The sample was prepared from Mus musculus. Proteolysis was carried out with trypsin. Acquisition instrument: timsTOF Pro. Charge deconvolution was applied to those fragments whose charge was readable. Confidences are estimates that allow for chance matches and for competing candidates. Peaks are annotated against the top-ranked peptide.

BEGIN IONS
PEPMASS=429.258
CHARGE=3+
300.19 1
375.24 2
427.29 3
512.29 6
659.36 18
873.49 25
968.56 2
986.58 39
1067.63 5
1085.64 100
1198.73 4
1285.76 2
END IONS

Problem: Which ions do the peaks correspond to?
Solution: 375.24 -> y3 | 512.29 -> y4 | 659.36 -> y5 | 873.49 -> y6 | 986.58 -> y7 | 1085.64 -> y8 | 1198.73 -> y9 | 300.19 -> b3 | 968.56 -> y7-H2O | 1067.63 -> y8-H2O | 1285.76 -> p | 427.29 -> internal-VLK(hib)

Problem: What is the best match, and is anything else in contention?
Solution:
  SLVLK(hib)FHTVR, probable

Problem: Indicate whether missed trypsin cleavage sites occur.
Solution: None present.

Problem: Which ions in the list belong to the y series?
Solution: y3, y4, y5, y6, y7, y8 and y9.

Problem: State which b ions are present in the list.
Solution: b3.

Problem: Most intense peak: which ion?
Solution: m/z 1085.64 is assigned as y8, that is, the last 8 residues (VLKFHTVR), charge 1+.